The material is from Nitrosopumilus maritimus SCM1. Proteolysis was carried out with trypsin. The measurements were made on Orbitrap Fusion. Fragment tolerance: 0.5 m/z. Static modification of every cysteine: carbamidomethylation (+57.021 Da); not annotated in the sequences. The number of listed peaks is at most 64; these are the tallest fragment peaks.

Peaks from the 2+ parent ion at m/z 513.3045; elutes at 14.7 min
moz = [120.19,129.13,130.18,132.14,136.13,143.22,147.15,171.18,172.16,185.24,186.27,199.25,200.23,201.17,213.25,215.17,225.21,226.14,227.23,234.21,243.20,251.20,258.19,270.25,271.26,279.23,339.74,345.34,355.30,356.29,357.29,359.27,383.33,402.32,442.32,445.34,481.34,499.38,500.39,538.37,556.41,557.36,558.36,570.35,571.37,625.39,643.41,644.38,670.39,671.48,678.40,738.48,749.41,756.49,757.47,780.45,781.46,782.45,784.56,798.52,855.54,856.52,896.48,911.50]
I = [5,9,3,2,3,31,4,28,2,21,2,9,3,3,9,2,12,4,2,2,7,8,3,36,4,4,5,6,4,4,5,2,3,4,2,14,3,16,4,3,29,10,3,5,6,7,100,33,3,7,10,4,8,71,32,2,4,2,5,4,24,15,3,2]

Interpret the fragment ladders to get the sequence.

At charge 2+, a precursor m/z of 513.3045 gives a neutral mass of 1024.594 Da.

The y ions, taken from the C-terminus, build up from water plus a proton (19.018):
y1 147.15: +128.13 = K/Q
y3 345.34: +198.19 = perhaps P + T, or V + V (order unknown)
y4 402.32: +56.98 = G
y5 499.38: +97.06 = P
y6 556.41: +57.03 = G
y7 643.41: +87.00 = S
y8 756.49: +113.08 = L/I
y9 855.54: +99.05 = V
Intact peptide (MH+) less the final y ion: 170.06 = perhaps A + V, or G + L/I (order unknown)

b series (read from the N-terminus; start 1.007, a proton):
b2 171.18: +170.17 = perhaps A + V, or G + L/I (order unknown)
b3 270.25: +99.07 = V
b4 383.33: +113.08 = L/I

Putting the steps together: [170.17]VLSGPG[198.19](K/Q). This is not a full sequence. Mass does not tell L from I, so L stands for either.

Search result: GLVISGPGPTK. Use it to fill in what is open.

170.17: GL, 170.106 by calculation
198.19: PT, 198.100 by calculation
Calculated mass 1024.592 Da; observed 1024.594 Da.

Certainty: secure, 99%
Fragment ions:
| m/z | ion |
|---|---|
| 129.13 | y1-H2O |
| 143.22 | a2 |
| 147.15 | y1 |
| 171.18 | b2 |
| 270.25 | b3 |
| 345.34 | y3 |
| 355.30 | a4 |
| 383.33 | b4 |
| 402.32 | y4 |
| 442.32 | a5 |
| 481.34 | y5-H2O |
| 499.38 | y5 |
| 500.39 | y5 13C |
| 538.37 | y6-H2O |
| 556.41 | y6 |
| 557.36 | y6 13C |
| 625.39 | y7-H2O |
| 643.41 | y7 |
| 644.38 | y7 13C |
| 738.48 | y8-H2O |
| 756.49 | y8 |
| 757.47 | y8 13C |
| 855.54 | y9 |
| 856.52 | y9 13C |